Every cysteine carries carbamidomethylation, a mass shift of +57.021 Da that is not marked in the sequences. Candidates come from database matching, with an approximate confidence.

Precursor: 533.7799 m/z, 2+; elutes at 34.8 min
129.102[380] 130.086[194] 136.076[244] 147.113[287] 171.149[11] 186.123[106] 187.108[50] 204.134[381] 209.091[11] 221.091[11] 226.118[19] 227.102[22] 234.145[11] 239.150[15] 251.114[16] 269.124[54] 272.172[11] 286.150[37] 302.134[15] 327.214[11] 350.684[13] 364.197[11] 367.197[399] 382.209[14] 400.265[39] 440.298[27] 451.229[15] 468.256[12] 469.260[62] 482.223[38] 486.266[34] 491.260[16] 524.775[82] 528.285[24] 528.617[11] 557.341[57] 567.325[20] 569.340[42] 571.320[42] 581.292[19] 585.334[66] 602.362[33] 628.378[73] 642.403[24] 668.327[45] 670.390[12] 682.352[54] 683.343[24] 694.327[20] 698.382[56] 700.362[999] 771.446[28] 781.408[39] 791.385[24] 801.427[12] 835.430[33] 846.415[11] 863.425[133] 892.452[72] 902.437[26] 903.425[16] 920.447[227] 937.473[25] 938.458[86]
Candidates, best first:
- ERLSVDYGK [0.99]
Modifications: none
Elemental formula: C46H75N13O16
Calculated monoisotopic mass: 1065.5455 Da
Matched intensity: 84%
Backbone bonds with an ion: 8 of 8
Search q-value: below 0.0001
Observed mass: 1065.545 Da
Fragment assignments: 147.113: y(1)+; 204.134: y(2)+; 367.197: y(3)+; 482.223: y(4)+; 581.292: y(5)+; 668.327: y(6)+; 781.408: y(7)+; 469.260: y(8)++; 286.150: b(2)+; 486.266: b(4)+; 585.334: b(5)+; 700.362: b(6)+; 350.684: b(6)++; 863.425: b(7)+; 920.447: b(8)+; 129.102: y(1)-H2O+; 130.086: y(1)-NH3+; 186.123: y(2)-H2O+; 187.108: y(2)-NH3+; 269.124: b(2)-NH3+; 382.209: b(3)-NH3+; 468.256: b(4)-H2O+; 567.325: b(5)-H2O+; 682.352: b(6)-H2O+; 902.437: b(8)-H2O+; 903.425: b(8)-NH3+; 557.341: a(5)+; 835.430: a(7)+; 892.452: a(8)+; 524.775: p-H2O++; 221.091: internal YG; 302.134: internal SVD; 136.076: Y immonium

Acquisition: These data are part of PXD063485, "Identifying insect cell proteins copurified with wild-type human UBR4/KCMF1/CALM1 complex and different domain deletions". The sample was obtained from Trichoplusia ni. Recorded for this sample: strain: High Five cells; material: purified recombinant human UBR4/KCMF1/CALM1 complex with copurified insect proteins; extract: HisTrap affinity and size-exclusion purification. Digestion protease: trypsin. Acquired on Orbitrap Exploris 480 with HCD.